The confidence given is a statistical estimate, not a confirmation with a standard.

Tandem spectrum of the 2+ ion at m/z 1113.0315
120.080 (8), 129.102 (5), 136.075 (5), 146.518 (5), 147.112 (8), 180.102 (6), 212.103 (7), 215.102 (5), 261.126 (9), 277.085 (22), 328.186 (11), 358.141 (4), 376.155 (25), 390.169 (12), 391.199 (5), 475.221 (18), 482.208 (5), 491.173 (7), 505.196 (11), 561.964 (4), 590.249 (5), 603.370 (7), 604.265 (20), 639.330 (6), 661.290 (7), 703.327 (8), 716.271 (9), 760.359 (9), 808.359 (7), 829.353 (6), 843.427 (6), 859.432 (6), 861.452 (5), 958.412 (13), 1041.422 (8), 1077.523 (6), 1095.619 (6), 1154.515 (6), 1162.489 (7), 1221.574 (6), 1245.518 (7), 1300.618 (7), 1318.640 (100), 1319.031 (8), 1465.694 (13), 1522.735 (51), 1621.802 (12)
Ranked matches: {"VDIM[+15.9949]EVGFPGSSEEELETIK": "near certain"}
Modifications: oxidation on M4 | Chemical formula: C96H153N21O37S | Calculated monoisotopic mass: 2224.0457 Da | Share of listed intensity explained: 74% | Bond coverage: 12 of 19 | Order not fixed by the main ion series: V1-D2, G10-S11, S12-E13, L16-I19
Peak annotations:
- 120.080: imm(F)
- 129.102: y(1)-H2O
- 147.112: y(1)
- 215.102: b(2)
- 261.126: int. IM[+15.9949]
- 277.085: int. M[+15.9949]E
- 328.186: b(3)
- 376.155: int. DIM[+15.9949]
- 390.169: int. IM[+15.9949]E
- 475.221: b(4)
- 505.196: int. DIM[+15.9949]E
- 603.370: y(5)
- 604.265: b(5)
- 639.330: b(6)-CH4SO
- 703.327: b(6)
- 760.359: b(7)
- 843.427: b(8)-CH4SO
- 861.452: y(7)
- 1077.523: y(9)
- 1221.574: y(11)
- 1300.618: y(12)-H2O
- 1318.640: y(12)
- 1465.694: y(13)
- 1522.735: y(14)
- 1621.802: y(15)

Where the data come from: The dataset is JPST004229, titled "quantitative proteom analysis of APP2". The sample comes from Arabidopsis thaliana. Digestion enzyme: trypsin. Run on Orbitrap Exploris 480, fragmented with HCD.